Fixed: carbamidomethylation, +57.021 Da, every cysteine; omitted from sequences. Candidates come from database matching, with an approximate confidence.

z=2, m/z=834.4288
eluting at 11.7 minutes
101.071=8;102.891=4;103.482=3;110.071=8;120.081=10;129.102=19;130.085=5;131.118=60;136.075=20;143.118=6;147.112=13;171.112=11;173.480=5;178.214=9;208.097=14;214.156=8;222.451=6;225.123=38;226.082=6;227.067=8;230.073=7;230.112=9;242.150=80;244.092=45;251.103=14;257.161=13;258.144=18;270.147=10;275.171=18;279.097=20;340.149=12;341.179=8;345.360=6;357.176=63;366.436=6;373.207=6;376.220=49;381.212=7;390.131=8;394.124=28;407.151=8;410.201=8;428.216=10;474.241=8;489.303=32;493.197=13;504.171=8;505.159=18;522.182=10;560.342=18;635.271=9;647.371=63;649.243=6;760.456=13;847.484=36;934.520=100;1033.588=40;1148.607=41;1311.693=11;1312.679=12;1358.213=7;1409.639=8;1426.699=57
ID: LQDYDVSSISALTQK
How sure: almost certain
Modifications: none | Monoisotopic mass: 1666.8414 Da | Precursor error: +1.0 ppm | Share of listed intensity explained: 74% | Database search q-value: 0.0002 | Order taken from the database: L1-Q2
Assigned peaks: 101.071: imm(Q), 129.102: y1-H2O, 130.085: y1-NH3, 136.075: imm(Y), 147.112: y1, 214.156: a2, 225.123: b2-NH3, 230.112: internal TQ, 242.150: b2, 244.092: internal QD, 251.103: internal DY-CO, 257.161: y2-H2O, 258.144: y2-NH3, 275.171: y2, 279.097: internal DY, 340.149: b3-NH3, 357.176: b3, 373.207: internal SALT, 376.220: y3, 394.124: internal DYD, 489.303: y4, 522.182: internal QDYD, 560.342: y5, 635.271: b5, 647.371: y6, 760.456: y7, 847.484: y8, 934.520: y9, 1033.588: y10, 1148.607: y11, 1426.699: y13

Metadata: Recorded for this sample: material: cells. Digestion was done with trypsin. Mass spectrometer used: Orbitrap Fusion Lumos.